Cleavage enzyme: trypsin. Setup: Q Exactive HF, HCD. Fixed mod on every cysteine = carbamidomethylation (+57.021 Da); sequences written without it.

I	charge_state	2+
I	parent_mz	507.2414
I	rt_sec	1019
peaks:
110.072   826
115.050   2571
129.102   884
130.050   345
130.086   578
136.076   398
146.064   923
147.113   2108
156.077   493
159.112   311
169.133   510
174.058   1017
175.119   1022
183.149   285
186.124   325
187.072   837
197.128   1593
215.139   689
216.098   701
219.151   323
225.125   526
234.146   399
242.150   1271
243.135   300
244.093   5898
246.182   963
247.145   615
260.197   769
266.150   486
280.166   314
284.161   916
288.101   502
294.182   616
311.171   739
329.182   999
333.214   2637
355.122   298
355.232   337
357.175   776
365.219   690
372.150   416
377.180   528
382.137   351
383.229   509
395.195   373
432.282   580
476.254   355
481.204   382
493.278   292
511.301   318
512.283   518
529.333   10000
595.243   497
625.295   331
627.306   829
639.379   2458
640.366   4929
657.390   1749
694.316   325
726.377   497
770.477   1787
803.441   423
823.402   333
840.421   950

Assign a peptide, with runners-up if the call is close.
(+42.01)-MNVDHEVK, probability 99%

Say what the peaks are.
{"Imm-H": 110.072, "y1-H2O+": 129.102, "y1-NH3+": 130.086, "a1+": 146.064, "y1+": 147.113, "b1+": 174.058, "y2+": 246.182, "b2+": 288.101, "y4+": 512.283, "y5+": 627.306, "y6+": 726.377, "y7-NH3+": 823.402, "y7+": 840.421}